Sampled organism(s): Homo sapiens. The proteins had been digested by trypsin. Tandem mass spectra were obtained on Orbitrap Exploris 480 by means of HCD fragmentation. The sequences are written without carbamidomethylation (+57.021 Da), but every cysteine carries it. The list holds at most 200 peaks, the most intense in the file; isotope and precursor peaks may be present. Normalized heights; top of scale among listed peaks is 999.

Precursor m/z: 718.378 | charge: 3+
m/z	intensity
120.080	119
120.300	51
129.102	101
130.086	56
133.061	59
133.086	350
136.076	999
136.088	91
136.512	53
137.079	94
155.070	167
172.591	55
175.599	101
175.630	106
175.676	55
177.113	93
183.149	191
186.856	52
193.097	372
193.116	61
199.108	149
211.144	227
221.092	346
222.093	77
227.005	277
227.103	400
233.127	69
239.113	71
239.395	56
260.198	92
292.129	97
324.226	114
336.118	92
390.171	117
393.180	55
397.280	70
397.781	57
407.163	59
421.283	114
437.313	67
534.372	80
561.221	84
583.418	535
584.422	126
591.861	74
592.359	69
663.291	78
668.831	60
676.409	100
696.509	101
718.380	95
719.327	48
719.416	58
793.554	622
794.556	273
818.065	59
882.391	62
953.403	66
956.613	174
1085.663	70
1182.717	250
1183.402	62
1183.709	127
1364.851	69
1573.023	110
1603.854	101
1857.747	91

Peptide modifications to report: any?
No, nothing to report.

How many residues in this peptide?
20 residues long.

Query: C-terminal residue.
Lysine, written K.

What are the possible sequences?
GYATTADGYAPEYPLPLIIK
ID confidence: 0.99
Competing matches: none

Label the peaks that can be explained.
129.10,y1-H2O
130.09,y1-NH3
136.08,immonium Y
137.08,immonium Y iso1
183.15,int(PL-CO)
193.10,a2
199.11,int(PE-CO)
211.14,int(PL)
221.09,b2
222.09,b2 iso1
227.10,int(PE)
260.20,y2
292.13,b3
324.23,int(LPL)
336.12,int(DGY)
393.18,b4
397.28,y7++
397.78,y7++ iso1
421.28,int(PLPL)
437.31,int(LPLI)
583.42,y5
584.42,y5 iso1
591.86,y10++
592.36,y10++ iso1
696.51,y6
718.38,precursor+++
793.55,y7
794.56,y7 iso1
953.40,b10-H2O
956.61,y8
1085.66,y9
1182.72,y10

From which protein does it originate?
Desmocollin-1 (DSC1, Q08554), residues 212 to 231.

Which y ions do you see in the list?
y2, y5, y6, y7, y8, y9 and y10.